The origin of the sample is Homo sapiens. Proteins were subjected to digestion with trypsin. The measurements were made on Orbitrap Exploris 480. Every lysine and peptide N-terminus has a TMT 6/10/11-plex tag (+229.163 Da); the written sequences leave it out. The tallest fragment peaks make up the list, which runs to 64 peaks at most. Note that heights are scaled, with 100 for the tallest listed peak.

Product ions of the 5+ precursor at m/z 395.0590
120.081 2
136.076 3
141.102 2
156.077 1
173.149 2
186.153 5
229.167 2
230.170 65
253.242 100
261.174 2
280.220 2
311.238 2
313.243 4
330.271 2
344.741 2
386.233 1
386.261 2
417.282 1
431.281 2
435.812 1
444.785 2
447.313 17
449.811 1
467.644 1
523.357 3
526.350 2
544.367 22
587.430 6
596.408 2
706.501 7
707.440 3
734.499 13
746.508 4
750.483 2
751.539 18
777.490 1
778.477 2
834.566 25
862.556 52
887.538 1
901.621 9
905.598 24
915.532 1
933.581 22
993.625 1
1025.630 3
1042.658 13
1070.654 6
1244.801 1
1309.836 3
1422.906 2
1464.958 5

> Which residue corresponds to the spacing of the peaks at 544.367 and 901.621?
The residue mass of lysine (K) with a TMT 6/10/11-plex tag is 357.258, which matches the gap of 357.254.

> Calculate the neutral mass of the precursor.
Using (m/z − 1.00728) × 5, the mass is 1970.259 Da.

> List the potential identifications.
{"KFQAHKPAK": "very strong"}

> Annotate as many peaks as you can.
whole tag 230.170
b3 862.556
a3 834.566
a4 905.598
b4 933.581
y3 544.367
y2 447.313
a5 1042.658
b2 734.499
y4 901.621
a2 706.501
b1 587.430
b5 1070.654
Imm-F 120.081

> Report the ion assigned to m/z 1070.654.
Ion: b5. m/z: 1070.654. Corresponds to the first 5 residues (KFQAH), charge 1+.

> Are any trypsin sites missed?
The enzyme failed to cut after K1, giving a count of 1.